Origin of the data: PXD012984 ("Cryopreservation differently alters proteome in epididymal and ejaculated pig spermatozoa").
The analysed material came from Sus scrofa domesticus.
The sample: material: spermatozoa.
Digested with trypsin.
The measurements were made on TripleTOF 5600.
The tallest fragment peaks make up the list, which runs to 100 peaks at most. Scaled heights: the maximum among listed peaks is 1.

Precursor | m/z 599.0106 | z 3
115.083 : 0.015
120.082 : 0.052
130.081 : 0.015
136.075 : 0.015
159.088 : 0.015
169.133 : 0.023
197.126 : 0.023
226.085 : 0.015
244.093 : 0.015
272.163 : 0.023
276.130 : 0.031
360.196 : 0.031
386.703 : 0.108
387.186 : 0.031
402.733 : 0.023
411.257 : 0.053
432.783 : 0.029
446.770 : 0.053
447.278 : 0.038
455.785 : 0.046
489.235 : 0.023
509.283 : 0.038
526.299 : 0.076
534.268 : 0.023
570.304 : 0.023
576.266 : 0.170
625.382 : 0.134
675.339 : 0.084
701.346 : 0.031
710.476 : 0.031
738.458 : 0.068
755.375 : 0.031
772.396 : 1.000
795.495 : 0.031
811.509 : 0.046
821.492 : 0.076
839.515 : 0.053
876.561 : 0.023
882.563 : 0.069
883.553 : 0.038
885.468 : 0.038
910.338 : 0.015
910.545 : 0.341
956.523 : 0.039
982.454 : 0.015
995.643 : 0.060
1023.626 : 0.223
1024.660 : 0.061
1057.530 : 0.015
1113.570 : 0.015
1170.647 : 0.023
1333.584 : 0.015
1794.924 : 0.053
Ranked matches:
* VRVNGVLTALPVSEAGGR	0.99
PTMs: none; Chemical formula: C77H135N25O24; Error: -0.7 ppm; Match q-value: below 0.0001; Neutral mass: 1794.010 Da; Stretches of unproven order: V1-V6, A15-R18
Fragment ions:
169.133 → int PV-CO
197.126 → int PV
360.196 → y4+
386.703 → y8++
387.186 → int VSEA
411.257 → b8-H2O++
446.770 → b9-H2O++
455.785 → b9++
489.235 → y5+
509.283 → b5-NH3+
576.266 → y6+
625.382 → b6+
675.339 → y7+
738.458 → b7+
755.375 → y8-NH3+
772.396 → y8+
811.509 → a8+
821.492 → b8-H2O+
839.515 → b8+
885.468 → y9+
910.545 → b9+
956.523 → y10+
1023.626 → b10+
1170.647 → y12+